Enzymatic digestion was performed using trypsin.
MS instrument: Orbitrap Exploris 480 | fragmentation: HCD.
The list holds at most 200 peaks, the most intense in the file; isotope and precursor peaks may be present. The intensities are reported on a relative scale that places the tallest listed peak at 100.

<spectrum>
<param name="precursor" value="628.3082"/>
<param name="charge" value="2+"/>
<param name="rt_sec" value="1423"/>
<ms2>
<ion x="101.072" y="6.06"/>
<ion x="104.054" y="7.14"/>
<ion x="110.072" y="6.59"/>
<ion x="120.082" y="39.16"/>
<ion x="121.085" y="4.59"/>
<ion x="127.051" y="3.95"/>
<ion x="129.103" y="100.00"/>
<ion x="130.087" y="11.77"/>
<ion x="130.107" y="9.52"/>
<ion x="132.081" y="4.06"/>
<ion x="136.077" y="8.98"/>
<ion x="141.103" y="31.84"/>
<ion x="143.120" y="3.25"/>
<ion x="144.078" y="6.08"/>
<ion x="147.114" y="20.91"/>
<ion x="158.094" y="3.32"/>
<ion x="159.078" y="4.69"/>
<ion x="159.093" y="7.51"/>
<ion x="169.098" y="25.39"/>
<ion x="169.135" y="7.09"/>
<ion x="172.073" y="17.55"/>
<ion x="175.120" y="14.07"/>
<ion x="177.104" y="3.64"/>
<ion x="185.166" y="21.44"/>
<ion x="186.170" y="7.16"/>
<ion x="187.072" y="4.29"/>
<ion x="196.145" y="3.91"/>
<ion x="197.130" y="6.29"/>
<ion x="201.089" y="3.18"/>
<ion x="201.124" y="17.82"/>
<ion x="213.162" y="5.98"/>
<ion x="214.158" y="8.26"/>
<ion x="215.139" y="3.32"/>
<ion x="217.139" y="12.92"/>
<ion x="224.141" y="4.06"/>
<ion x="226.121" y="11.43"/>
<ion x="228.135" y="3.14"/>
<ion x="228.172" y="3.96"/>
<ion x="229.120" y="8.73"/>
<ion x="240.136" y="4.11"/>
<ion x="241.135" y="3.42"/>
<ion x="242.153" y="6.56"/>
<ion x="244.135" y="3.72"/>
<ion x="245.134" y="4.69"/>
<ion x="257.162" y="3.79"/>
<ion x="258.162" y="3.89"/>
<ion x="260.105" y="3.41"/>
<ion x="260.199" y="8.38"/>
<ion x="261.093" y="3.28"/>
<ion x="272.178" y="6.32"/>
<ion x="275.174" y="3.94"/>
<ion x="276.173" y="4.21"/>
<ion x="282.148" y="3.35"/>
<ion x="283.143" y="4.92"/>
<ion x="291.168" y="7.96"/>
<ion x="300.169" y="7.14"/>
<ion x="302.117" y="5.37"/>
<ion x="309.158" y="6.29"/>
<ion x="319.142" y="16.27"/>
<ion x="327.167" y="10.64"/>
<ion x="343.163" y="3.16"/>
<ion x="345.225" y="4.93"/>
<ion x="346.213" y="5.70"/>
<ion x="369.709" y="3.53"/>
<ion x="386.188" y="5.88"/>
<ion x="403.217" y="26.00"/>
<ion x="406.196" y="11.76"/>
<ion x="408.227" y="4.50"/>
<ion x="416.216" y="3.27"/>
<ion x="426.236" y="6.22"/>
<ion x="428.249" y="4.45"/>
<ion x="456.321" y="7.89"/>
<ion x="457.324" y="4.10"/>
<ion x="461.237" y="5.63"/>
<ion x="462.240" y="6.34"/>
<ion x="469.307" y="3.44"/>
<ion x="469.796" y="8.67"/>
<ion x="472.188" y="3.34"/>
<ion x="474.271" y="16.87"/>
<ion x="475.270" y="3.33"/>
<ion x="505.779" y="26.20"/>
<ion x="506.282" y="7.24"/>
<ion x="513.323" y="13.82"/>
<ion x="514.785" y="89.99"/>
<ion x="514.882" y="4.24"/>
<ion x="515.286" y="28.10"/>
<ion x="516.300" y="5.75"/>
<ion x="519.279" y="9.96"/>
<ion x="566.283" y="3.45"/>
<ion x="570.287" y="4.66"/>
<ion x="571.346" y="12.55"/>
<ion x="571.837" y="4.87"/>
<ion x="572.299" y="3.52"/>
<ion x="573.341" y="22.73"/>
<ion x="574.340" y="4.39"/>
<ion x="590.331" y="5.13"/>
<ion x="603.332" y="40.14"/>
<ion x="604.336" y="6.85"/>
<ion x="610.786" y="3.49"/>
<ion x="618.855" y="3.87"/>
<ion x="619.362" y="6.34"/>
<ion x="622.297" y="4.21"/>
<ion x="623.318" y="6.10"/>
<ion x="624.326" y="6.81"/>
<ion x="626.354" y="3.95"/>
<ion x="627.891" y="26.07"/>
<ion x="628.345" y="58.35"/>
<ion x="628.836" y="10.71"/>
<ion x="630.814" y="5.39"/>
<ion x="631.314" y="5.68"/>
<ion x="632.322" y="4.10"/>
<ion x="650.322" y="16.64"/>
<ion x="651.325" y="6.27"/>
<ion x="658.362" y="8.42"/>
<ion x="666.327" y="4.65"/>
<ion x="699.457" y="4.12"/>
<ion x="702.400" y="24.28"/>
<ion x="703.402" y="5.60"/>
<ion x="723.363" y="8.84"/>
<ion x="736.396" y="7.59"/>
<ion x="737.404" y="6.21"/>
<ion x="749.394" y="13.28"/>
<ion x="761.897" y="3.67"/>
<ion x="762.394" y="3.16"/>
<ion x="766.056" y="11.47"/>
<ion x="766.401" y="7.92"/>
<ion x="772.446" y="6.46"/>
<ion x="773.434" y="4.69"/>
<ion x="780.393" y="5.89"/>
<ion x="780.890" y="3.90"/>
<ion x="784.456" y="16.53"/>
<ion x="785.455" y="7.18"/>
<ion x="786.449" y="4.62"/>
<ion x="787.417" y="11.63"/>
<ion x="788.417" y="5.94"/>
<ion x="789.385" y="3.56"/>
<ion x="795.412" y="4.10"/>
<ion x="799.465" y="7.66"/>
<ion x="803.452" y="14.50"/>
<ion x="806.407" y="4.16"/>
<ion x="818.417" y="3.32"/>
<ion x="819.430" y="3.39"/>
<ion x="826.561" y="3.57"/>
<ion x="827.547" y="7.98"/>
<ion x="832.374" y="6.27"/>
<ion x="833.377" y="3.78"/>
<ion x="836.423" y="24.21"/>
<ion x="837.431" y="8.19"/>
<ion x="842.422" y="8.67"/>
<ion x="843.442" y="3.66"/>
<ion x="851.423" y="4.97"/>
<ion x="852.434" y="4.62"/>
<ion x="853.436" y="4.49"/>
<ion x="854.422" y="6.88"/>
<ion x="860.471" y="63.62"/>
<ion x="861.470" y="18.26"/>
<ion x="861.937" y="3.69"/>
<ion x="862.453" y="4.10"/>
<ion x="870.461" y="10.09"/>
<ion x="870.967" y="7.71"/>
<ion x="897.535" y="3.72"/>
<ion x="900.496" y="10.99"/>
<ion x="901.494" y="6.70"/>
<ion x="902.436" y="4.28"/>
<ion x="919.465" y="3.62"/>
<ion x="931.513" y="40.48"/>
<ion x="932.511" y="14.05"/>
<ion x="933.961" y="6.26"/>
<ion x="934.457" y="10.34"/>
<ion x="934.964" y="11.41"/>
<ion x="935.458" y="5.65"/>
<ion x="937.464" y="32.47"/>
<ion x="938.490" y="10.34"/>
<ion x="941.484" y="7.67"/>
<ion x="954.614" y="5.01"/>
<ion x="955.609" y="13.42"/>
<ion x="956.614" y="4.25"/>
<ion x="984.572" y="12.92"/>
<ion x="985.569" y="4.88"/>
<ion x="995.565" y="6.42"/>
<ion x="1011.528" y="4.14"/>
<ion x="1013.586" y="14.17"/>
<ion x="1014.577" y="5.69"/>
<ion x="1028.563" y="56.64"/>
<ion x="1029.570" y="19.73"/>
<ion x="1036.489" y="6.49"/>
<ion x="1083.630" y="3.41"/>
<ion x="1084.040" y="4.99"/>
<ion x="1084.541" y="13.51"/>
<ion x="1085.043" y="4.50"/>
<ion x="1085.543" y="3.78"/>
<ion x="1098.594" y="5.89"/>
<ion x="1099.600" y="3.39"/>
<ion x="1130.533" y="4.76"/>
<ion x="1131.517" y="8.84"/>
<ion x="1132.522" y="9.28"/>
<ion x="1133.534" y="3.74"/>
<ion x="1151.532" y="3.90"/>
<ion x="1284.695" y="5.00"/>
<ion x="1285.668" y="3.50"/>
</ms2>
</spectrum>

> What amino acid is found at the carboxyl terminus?
It is lysine (K).

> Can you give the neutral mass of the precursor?
That works out to 1254.602 Da: (m/z − 1.00728) × 2.

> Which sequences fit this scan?
NGFTSVMIDGSK, 0.99

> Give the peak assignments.
immonium M	104.054
immonium F	120.082
immonium F M+1	121.085
y1-H2O	129.103
y1-NH3	130.087
y1-H2O M+1	130.107
a2	144.078
y1	147.114
b2	172.073
y3	291.168
b3-NH3	302.117
b3	319.142
y4	406.196
y5	519.279
y6	650.322
y6 M+1	651.325
y7	749.394
y8-H2O	818.417
y8	836.423
y8 M+1	837.431
y9-H2O	919.465
y9	937.464
y10	1084.541
y10 M+1	1085.543
Looks chimeric with: GGIPAGTVSIPMR (2+), giving y1 175.120, b3 228.135, y3 403.217, y4 516.300, y5 603.332, y6 702.400, y7 803.452, y8 860.471, y9 931.513, y10 1028.563